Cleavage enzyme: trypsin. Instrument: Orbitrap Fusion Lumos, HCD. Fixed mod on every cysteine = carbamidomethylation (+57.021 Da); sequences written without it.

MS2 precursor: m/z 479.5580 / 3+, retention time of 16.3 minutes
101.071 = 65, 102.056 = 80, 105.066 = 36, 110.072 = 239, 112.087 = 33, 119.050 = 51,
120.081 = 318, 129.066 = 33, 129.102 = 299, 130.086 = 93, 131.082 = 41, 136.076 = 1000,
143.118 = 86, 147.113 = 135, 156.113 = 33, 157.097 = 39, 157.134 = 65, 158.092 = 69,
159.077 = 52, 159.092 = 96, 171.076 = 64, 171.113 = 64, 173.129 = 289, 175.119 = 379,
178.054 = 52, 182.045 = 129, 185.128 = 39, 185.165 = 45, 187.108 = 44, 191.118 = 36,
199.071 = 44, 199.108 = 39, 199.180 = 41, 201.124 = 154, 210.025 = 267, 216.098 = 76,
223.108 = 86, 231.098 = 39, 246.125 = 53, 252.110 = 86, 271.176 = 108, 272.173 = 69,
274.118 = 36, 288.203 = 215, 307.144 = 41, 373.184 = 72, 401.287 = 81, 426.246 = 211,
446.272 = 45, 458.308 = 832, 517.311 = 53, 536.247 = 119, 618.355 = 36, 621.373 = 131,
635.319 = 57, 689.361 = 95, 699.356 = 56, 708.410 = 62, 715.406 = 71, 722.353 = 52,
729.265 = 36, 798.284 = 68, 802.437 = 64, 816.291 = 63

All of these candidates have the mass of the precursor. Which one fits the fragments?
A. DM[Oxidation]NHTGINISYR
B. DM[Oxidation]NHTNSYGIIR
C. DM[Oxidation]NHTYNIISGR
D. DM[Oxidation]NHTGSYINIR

B
For the b and y ions, the match counts are 1 for A, 8 for B, 1 for C and 2 for D.

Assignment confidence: 0.99
Peaks accounted for: 110.072: immonium H | 112.087: immonium R-17 | 136.076: immonium Y | 143.118: int. GI-28 | 158.092: y1-17 | 171.113: int. GI | 175.119: y1 | 199.071: b2-64 | 216.098: int. TN | 252.110: int. NH | 271.176: y2-17 | 288.203: y2 | 401.287: y3 | 458.308: y4 | 621.373: y5 | 708.410: y6 | 729.265: b6 | 798.284: b7-18 | 816.291: b7